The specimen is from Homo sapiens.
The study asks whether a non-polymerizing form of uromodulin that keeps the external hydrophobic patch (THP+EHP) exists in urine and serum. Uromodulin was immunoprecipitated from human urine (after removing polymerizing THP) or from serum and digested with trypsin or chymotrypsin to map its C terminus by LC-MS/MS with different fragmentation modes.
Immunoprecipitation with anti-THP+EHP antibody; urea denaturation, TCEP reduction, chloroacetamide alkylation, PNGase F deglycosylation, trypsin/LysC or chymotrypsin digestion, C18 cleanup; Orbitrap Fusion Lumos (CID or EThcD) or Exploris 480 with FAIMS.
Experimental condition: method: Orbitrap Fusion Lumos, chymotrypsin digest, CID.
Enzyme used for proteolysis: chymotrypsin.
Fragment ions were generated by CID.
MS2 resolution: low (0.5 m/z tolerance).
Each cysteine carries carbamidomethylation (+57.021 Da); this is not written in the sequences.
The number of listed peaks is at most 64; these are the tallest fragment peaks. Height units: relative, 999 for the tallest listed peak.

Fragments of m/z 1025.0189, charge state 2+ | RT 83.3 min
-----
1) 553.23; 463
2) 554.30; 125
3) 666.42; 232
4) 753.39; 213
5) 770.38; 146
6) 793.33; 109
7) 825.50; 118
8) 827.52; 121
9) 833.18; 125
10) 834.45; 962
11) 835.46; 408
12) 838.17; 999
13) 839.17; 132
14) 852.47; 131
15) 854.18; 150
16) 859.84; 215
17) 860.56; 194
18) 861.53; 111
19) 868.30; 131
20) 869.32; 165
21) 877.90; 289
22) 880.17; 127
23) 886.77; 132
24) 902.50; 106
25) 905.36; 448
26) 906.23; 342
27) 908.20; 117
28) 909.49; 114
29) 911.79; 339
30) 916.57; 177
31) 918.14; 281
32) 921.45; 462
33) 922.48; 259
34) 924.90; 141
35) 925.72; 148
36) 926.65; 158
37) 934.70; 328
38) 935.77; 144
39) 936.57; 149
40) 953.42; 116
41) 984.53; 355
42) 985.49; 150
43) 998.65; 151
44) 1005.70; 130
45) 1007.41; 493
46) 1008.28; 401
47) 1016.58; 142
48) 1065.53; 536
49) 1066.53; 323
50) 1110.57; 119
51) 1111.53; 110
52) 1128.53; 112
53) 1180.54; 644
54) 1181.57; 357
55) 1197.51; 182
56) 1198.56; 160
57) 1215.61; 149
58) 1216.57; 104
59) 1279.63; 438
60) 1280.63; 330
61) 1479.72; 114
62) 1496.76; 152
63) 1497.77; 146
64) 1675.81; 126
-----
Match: LTLDNNVVN(deam)GSSPAIRTNY 99%
Modifications: deamidation on N9 | Molecular formula: C87H141N25O32 | Precursor error: +2.8 ppm | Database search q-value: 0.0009 | Source protein: Thrombospondin-1 (THBS1, P07996) | Organism: Homo sapiens | Precursor neutral mass: 2048.023 Da
Fragment matches:
m/z 553.23: y4
m/z 554.30: y4 isotope
m/z 666.42: y5
m/z 753.39: b7-NH3
m/z 770.38: b7
m/z 834.45: y7
m/z 835.46: y7 isotope
m/z 852.47: b8-NH3
m/z 869.32: b8
m/z 918.14: y17 2+
m/z 921.45: y8
m/z 922.48: y8 isotope
m/z 934.70: b18 2+
m/z 984.53: b9
m/z 985.49: b9 isotope
m/z 1065.53: y10
m/z 1066.53: y10 isotope
m/z 1110.57: b11-H2O
m/z 1128.53: b11
m/z 1180.54: y11
m/z 1181.57: y11 isotope
m/z 1197.51: b12-H2O
m/z 1215.61: b12
m/z 1216.57: b12 isotope
m/z 1279.63: y12
m/z 1280.63: y12 isotope
m/z 1479.72: b15-NH3
m/z 1496.76: b15
m/z 1497.77: b15 isotope